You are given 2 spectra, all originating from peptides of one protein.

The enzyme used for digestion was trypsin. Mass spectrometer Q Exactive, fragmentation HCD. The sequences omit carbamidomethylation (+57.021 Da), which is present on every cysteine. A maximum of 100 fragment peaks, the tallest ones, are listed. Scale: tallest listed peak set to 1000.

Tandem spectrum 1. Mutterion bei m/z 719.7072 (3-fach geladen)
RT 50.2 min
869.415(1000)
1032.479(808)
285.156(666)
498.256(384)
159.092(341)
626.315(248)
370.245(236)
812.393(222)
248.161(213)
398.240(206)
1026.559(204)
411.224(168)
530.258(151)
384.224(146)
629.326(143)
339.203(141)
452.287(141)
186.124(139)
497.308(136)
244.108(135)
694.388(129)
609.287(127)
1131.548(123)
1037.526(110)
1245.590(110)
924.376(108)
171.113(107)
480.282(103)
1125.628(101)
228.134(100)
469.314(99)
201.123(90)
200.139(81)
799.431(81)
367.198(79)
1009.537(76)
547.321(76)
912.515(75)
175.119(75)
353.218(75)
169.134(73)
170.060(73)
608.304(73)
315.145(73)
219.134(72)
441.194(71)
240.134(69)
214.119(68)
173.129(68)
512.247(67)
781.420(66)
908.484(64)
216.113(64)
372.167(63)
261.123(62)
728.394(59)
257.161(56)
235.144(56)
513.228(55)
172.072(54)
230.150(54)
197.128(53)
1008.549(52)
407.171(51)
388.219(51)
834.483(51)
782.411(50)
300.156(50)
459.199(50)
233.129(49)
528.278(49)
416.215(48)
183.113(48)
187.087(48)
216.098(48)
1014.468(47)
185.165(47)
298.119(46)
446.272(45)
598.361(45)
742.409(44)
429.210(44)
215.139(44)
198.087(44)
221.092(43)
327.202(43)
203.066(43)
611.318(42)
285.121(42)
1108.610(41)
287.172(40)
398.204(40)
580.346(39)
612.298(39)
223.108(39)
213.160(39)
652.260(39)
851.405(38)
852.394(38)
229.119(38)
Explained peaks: 248.16 -> y2 +TK, 411.22 -> y3 +Y, 498.26 -> y4 +S, 626.32 -> y5 +Q, 812.39 -> y6 +W, 869.42 -> y7 +G, 1032.48 -> y8 +Y, 1131.55 -> y9 +V, 1245.59 -> y10 +N, 171.11 -> b2 +LG, 285.16 -> b3 +N, 398.24 -> b4 +L, 497.31 -> b5 +V, 598.36 -> b6 +T, 742.41 -> b8 +GS, 799.43 -> b9 +G, 912.52 -> b10 +L, 1026.56 -> b11 +N, 1125.63 -> b12 +V, 230.15 -> y2-H2O, 608.30 -> y5-H2O, 609.29 -> y5-NH3, 851.41 -> y7-H2O, 852.39 -> y7-NH3, 1014.47 -> y8-H2O, 480.28 -> b5-NH3, 580.35 -> b6-H2O, 781.42 -> b9-H2O, 782.41 -> b9-NH3, 1008.55 -> b11-H2O, 1009.54 -> b11-NH3, 1108.61 -> b12-NH3, 257.16 -> a3, 370.25 -> a4, 469.31 -> a5, 172.07 -> int(GN), 173.13 -> int(VT-CO), 183.11 -> int(VT-H2O), 185.17 -> int(LV-CO), 186.12 -> int(NV-CO), 198.09 -> int(QS-H2O), 200.14 -> int(NL-CO), 201.12 -> int(VT), 213.16 -> int(LV), 214.12 -> int(NV), 216.10 -> int(QS), 216.11 -> int(GW-CO), 221.09 -> int(YG), 228.13 -> int(NL), 244.11 -> int(GW), 315.15 -> int(WQ), 327.20 -> int(NLV), 372.17 -> int(GWQ), 384.22 -> int(GNLV), 407.17 -> int(YGW), 459.20 -> int(GWQS), 159.09 -> imm W
Suggested sequence: LGNLVTGSGLNVYGWQSYTK
How sure: very high

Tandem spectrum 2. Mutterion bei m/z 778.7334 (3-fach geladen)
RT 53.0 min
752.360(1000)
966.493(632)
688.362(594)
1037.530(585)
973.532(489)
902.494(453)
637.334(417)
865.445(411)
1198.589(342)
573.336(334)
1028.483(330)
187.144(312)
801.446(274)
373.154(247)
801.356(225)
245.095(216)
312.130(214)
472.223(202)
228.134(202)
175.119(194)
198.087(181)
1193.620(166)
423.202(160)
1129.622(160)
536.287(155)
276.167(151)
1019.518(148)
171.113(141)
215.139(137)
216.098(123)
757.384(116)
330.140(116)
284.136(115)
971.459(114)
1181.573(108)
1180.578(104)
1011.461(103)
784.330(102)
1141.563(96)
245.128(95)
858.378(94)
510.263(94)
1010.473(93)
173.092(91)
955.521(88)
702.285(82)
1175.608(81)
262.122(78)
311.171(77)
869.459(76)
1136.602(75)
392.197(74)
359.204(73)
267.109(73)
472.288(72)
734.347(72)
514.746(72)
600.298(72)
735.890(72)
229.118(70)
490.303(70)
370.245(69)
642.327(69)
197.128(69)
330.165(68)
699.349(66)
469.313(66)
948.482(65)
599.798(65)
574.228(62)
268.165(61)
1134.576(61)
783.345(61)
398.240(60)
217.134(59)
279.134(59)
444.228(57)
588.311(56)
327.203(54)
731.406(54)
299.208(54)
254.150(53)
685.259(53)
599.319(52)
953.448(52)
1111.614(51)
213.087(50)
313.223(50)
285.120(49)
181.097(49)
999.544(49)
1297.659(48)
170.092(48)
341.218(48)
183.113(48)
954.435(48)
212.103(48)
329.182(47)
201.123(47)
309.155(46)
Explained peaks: 175.12 -> y1 +R, 276.17 -> y2 +T, 423.20 -> y3 +M[+15.9949], 212.10 -> y3++, 536.29 -> y4 +L, 637.33 -> y5 +T, 752.36 -> y6 +D, 865.45 -> y7 +I, 966.49 -> y8 +T, 1037.53 -> y9 +A, 1136.60 -> y10 +V, 1193.62 -> y11 +G, 216.10 -> b3 +GGT, 330.14 -> b4 +N, 574.23 -> b6 +PM[+15.9949], 702.29 -> b7 +Q, 801.36 -> b8 +V, 858.38 -> b9 +G, 971.46 -> b10 +L, 1028.48 -> b11 +G, 1141.56 -> b12 +L, 1198.59 -> b13 +G, 1297.66 -> b14 +V, 359.20 -> y3-CH4SO, 472.29 -> y4-CH4SO, 573.34 -> y5-CH4SO, 688.36 -> y6-CH4SO, 734.35 -> y6-H2O, 801.45 -> y7-CH4SO, 902.49 -> y8-CH4SO, 948.48 -> y8-H2O, 973.53 -> y9-CH4SO, 1019.52 -> y9-H2O, 510.26 -> y9-H2O++, 1129.62 -> y11-CH4SO, 1175.61 -> y11-H2O, 588.31 -> y11-H2O++, 198.09 -> b3-H2O, 312.13 -> b4-H2O, 685.26 -> b7-NH3, 783.35 -> b8-H2O, 784.33 -> b8-NH3, 953.45 -> b10-H2O, 954.44 -> b10-NH3, 1010.47 -> b11-H2O, 1011.46 -> b11-NH3, 1180.58 -> b13-H2O, 1181.57 -> b13-NH3, 171.11 -> int(GL), 173.09 -> int(AT), 187.14 -> int(TI-CO), 197.13 -> int(TI-H2O), 201.12 -> int(ID-CO), 215.14 -> int(TI), 228.13 -> int(QV), 229.12 -> int(ID), 245.10 -> int(PM[+15.9949]), 327.20 -> int(VGLG), 329.18 -> int(GVAT), 330.17 -> int(TID), 341.22 -> int(GLGL), 373.15 -> int(PM[+15.9949]Q), 398.24 -> int(QVGL), 472.22 -> int(PM[+15.9949]QV), 642.33 -> int(PM[+15.9949]QVGL)
Suggested sequence: GGTNPM[+15.9949]QVGLGLGVATIDTLM[+15.9949]TR
How sure: very high

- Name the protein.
  Flagellar hook protein FlgE (Cthe_0474, A3DCN3, Acetivibrio thermocellus).

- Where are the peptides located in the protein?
  GGTNPMQVGLGLGVATIDTLMTR (62-84), LGNLVTGSGLNVYGWQSYTK (127-146).

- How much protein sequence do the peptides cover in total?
  covered=43; length=440 residues; coverage=10%